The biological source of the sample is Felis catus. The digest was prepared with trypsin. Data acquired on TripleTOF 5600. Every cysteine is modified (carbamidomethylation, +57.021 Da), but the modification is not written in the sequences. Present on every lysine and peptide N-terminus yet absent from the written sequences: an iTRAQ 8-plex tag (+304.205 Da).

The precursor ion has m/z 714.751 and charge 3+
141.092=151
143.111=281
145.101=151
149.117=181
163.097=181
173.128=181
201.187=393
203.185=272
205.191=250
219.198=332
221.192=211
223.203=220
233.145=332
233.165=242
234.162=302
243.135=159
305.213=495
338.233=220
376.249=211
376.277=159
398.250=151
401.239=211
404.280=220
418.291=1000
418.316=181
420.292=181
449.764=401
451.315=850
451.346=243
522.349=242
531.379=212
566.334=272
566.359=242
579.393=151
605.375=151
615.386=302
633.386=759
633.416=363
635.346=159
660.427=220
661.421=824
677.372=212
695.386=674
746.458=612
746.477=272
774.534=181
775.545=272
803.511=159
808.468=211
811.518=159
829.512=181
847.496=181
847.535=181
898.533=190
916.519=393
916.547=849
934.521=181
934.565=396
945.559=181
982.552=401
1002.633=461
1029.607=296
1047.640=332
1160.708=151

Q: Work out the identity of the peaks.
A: 305.213: cleaved tag | 401.239: SLLS internal | 418.291: b1 | 451.315: y1 | 566.334: y2 | 615.386: b3-H2O | 633.386: b3 | 677.372: y3-H2O | 695.386: y3 | 746.477: b4 | 808.468: y4 | 829.512: b5-H2O | 847.535: b5 | 916.547: b6-H2O | 934.565: b6 | 982.552: y6 | 1029.607: b7-H2O | 1047.640: b7 | 1160.708: b8

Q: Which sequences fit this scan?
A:
#1 LSQLTSLLSSIEDK: secure

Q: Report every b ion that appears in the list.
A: b1, b3, b4, b5, b6, b7 and b8.

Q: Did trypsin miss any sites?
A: Missed cleavages: none.